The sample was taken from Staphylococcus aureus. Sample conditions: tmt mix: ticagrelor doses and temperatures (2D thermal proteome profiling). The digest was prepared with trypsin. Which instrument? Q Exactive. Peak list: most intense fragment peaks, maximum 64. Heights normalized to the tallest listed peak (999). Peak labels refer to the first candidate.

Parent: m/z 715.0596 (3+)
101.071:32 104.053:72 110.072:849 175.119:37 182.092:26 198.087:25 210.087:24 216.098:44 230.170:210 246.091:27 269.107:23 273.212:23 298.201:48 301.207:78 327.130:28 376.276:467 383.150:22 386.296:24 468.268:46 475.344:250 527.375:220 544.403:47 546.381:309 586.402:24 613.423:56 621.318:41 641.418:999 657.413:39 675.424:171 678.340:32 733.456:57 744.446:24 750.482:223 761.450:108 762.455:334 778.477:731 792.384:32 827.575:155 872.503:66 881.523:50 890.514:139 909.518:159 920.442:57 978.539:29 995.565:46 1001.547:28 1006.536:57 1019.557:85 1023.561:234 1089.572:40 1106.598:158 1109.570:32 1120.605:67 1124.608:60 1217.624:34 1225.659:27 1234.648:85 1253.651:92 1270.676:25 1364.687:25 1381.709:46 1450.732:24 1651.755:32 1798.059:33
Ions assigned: 376.28 -> y1 +K(tmt), 475.34 -> y2 +V, 546.38 -> y3 +A, 675.42 -> y4 +E, 762.46 -> y5 +S, 890.51 -> y6 +Q, 1019.56 -> y7 +E, 1120.61 -> y8 +T, 1234.65 -> y9 +N, 301.21 -> b1 +(tmt)-A, 527.38 -> b3 +LL, 641.42 -> b4 +N, 778.48 -> b5 +H, 909.52 -> b6 +M, 1023.56 -> b7 +N, 1124.61 -> b8 +T, 1253.65 -> b9 +E, 1381.71 -> b10 +Q, 657.41 -> y4-18, 744.45 -> y5-18, 872.50 -> y6-18, 1001.55 -> y7-18, 1217.62 -> y9-17, 761.45 -> b5-17, 1006.54 -> b7-17, 1106.60 -> b8-18, 1364.69 -> b10-17, 1450.73 -> b11-18, 273.21 -> a1, 386.30 -> a2, 613.42 -> a4, 750.48 -> a5, 881.52 -> a6, 995.57 -> a7, 1225.66 -> a9, 198.09 -> int NT-18, 216.10 -> int NT, 246.09 -> int MN, 269.11 -> int HM, 383.15 -> int NHM, 101.07 -> imm. Q, 104.05 -> imm. M, 110.07 -> imm. H, 230.17 -> tag ion
Proposed peptide: (tmt)-ALLNHMNTEQSEAVK(tmt) (prob. 0.99)
Theoretical neutral mass: 2142.1509 Da
Bond coverage: 13 of 14
Source protein: ATP-dependent DNA helicase PcrA (pcrA, P64318)
Position in protein: 3-17
Observed mass: 2142.157 Da
Termini: one end was not made by the enzyme